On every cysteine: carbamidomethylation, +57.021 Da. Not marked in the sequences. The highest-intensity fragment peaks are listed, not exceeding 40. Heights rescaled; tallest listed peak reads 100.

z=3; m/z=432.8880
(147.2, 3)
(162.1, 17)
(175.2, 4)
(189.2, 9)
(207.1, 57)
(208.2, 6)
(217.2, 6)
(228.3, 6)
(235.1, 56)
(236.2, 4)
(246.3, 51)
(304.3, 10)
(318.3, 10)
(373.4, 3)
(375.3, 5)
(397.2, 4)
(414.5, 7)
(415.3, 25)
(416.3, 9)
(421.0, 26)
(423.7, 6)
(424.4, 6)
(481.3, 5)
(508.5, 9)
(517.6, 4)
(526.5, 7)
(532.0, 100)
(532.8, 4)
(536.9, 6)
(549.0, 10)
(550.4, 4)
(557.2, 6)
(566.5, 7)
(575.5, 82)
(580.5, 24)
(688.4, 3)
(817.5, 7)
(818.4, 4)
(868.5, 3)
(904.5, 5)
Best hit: FSTDVTRDEVK (confidence 99%)
Mods: none; Elemental formula: C55H89N15O21; Theoretical neutral mass: 1295.6357 Da; Precursor mass error: +4.9 ppm; Explained intensity: 64%; Bonds covered: 8 of 10; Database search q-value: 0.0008; Precursor neutral mass: 1295.642 Da
Identified fragments: 147.2 y(1); 207.1 a(2); 217.2 b(2)-18; 235.1 b(2); 246.3 y(2); 318.3 b(3)-18; 375.3 y(3); 423.7 y(7)^2+; 481.3 y(8)^2+; 526.5 b(9)^2+; 532.0 y(9)^2+; 550.4 b(5); 575.5 y(10)^2+; 904.5 b(8)-18

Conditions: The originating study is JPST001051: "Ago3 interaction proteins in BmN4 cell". Biological source: Bombyx mori. Conditions of this sample: strain: BmN4; material: cell lysate; extract: anti-Ago3 immunoprecipitate. The protease used was trypsin. Instrument: LTQ Orbitrap Velos, CID. Low-resolution MS/MS; allow 0.5 m/z on fragment masses.